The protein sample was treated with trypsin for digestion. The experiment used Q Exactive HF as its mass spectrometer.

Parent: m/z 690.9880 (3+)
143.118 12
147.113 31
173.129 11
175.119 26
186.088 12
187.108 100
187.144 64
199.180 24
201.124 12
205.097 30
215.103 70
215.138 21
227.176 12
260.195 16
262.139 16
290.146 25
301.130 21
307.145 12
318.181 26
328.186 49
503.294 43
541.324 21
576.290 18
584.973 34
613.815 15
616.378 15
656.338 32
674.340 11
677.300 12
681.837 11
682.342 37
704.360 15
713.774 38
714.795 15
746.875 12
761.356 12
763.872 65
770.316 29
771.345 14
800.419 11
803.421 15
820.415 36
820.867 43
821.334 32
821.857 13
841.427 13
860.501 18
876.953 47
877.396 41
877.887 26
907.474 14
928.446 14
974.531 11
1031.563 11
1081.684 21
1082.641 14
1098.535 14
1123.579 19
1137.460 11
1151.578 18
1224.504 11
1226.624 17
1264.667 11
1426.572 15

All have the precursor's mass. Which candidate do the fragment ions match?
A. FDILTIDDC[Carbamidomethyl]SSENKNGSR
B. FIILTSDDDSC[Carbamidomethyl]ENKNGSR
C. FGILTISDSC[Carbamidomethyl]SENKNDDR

Choice C (FGILTISDSC[Carbamidomethyl]SENKNDDR). Compare the matched b and y ions: 1 for A, 1 for B and 11 for C.

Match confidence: 99%
Fragment assignments: y1 = 175.119 | y2 = 290.146 | y6 = 761.356 | y9 = 1137.460 | y10 = 1224.504 | y12 = 1426.572 | y12(2+) = 713.774 | y13(2+) = 770.316 | y15(2+) = 877.396 | b2 = 205.097 | b3 = 318.181